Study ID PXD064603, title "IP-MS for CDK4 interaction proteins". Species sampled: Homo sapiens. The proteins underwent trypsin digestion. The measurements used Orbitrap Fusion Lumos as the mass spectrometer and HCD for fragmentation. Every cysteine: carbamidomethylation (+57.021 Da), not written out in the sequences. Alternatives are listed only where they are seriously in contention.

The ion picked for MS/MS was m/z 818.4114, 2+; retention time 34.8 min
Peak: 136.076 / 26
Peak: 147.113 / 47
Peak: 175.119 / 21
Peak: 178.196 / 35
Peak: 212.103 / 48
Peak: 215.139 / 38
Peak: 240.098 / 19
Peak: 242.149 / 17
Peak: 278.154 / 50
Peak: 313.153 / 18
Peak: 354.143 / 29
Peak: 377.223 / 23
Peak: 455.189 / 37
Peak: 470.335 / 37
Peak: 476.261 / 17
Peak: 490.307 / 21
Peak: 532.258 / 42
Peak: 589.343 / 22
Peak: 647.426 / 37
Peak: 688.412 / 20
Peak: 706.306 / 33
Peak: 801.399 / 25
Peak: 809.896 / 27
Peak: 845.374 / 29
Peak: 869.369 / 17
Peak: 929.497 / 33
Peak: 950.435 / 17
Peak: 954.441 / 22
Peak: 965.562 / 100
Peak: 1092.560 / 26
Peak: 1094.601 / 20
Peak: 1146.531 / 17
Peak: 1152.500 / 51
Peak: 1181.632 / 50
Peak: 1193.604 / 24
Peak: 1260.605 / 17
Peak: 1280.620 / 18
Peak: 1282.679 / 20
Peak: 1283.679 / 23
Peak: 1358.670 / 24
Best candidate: (fo)-NPNTSEPQHLLVMK [good]
PTMs: formylation on the N-terminus
Calculated mass: 1634.8086 Da
Error: -0.2 ppm
Source protein: Sodium/potassium-transporting ATPase subunit alpha-1 (ATP1A1, P05023)
Taxon: Homo sapiens
Measured neutral mass: 1634.808 Da
Order not shown by the fragments: N1-P2, P7-L10
Peaks accounted for:
y1	147.113
y2	278.154
y3	377.223
y4	490.307
y8	965.562
y9	1094.601
y10	1181.632
y11	1282.679
b2	240.098
b3	354.143
b4	455.189
b10	1146.531
b12	1358.670
a2	212.103
precursor-NH3²⁺	809.896
internal-PNT	313.153
internal-PQHL	476.261
internal-PQHLL	589.343
internal-PQHLLV	688.412
y11 13C	1283.679